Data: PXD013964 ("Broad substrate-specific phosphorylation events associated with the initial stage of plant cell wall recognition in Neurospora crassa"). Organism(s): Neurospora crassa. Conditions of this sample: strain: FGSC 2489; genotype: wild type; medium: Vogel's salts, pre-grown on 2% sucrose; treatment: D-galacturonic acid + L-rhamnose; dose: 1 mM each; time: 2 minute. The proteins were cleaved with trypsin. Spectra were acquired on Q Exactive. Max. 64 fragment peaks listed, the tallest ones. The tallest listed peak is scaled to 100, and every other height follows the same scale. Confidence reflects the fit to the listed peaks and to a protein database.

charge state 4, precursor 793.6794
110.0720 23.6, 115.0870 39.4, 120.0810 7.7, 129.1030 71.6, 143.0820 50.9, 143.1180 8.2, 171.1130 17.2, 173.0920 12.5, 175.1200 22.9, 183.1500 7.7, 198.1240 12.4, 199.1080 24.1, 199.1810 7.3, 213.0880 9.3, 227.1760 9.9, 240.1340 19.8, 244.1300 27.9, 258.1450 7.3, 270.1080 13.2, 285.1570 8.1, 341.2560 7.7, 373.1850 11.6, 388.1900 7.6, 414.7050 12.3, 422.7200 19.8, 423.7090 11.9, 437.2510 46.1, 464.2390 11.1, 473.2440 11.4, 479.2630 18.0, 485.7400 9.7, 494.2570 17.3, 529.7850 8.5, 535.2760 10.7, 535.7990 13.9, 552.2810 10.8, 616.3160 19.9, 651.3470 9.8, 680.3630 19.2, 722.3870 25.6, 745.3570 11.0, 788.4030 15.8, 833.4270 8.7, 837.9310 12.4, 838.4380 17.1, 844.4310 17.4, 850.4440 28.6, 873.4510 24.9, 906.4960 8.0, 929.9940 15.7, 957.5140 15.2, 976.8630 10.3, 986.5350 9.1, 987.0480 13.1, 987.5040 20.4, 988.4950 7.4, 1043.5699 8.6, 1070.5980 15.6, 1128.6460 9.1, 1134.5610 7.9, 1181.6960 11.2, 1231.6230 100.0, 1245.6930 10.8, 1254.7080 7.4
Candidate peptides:
- AATPDGLGPHAVILLAVSEKPFHQAVDYVR | 99%
Chemical formula: C145H227N39O41; Monoisotopic mass: 3170.6877 Da; Precursor mass error: +0.3 ppm; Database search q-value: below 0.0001; Source protein: Alcohol dehydrogenase 1 (adh-1, Q9P6C8); Residues: 237-266; Stretches of unproven order: P4-A11, V12-I13, S18-E19, Y28-V29
Ion assignments: 175.1200 -> y_1 | 437.2510 -> y_3 | 552.2810 -> y_4 | 651.3470 -> y_5 | 722.3870 -> y_6 | 850.4440 -> y_7 | 987.5040 -> y_8 | 494.2570 -> y_8^2 | 1134.5610 -> y_9 | 1231.6230 -> y_10 | 616.3160 -> y_10^2 | 680.3630 -> y_11^2 | 788.4030 -> y_13^2 | 837.9310 -> y_14^2 | 873.4510 -> y_15^2 | 929.9940 -> y_16^2 | 986.5350 -> y_17^2 | 976.8630 -> y_27^3 | 143.0820 -> b_2 | 244.1300 -> b_3 | 988.4950 -> b_11 | 833.4270 -> y_7-NH3 | 485.7400 -> b_11-H2O^2 | 535.2760 -> b_12-H2O^2 | 115.0870 -> a_2 | 143.1180 -> internal GL-CO | 171.1130 -> internal GL | 173.0920 -> internal AT | 199.1080 -> internal TP | 199.1810 -> internal IL-CO | 213.0880 -> internal PD | 227.1760 -> internal IL | 240.1340 -> internal EK-H2O | 258.1450 -> internal EK | 270.1080 -> internal PDG | 110.0720 -> immonium H | 120.0810 -> immonium F | 838.4380 -> y_14^2 isotope